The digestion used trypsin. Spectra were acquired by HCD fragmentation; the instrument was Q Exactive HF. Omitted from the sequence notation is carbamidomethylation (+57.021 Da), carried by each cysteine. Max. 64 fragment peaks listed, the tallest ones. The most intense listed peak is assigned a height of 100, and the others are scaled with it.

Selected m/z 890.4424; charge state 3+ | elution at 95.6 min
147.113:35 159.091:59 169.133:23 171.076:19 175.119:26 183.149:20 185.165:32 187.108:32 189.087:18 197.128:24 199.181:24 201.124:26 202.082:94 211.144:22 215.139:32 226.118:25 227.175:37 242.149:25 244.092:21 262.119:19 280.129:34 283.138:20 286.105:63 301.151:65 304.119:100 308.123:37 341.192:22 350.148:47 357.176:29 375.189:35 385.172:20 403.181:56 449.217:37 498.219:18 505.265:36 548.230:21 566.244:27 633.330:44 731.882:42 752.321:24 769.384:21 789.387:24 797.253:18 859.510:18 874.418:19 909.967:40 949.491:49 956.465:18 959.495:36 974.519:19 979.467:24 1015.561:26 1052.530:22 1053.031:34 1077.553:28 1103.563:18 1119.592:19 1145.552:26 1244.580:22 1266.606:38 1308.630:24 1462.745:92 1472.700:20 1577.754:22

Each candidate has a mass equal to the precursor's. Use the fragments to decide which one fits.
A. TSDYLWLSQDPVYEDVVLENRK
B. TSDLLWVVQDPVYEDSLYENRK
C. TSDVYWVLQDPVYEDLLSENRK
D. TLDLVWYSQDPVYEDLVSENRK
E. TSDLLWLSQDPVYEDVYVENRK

Choice C, TSDVYWVLQDPVYEDLLSENRK. b and y ions matched: 3 for A, 3 for B, 17 for C, 3 for D and 3 for E.

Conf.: very strong, 99%
Matched peaks:
ion	m/z
y1+	147.11
imm. W	159.09
b2-H2O+	171.08
b2+	189.09
b3-H2O+	286.11
b3+	304.12
LQD internal	357.18
a4+	375.19
b4-H2O+	385.17
b4+	403.18
VYW internal	449.22
b5-H2O+	548.23
b5+	566.24
y5+	633.33
y12++	731.88
b6+	752.32
y13++	789.39
y7+	859.51
y15++	909.97
y16++	959.50
y8+	974.52
y17++	1052.53
y17++ iso1	1053.03
y9+	1103.56
y12+	1462.75
y13+	1577.75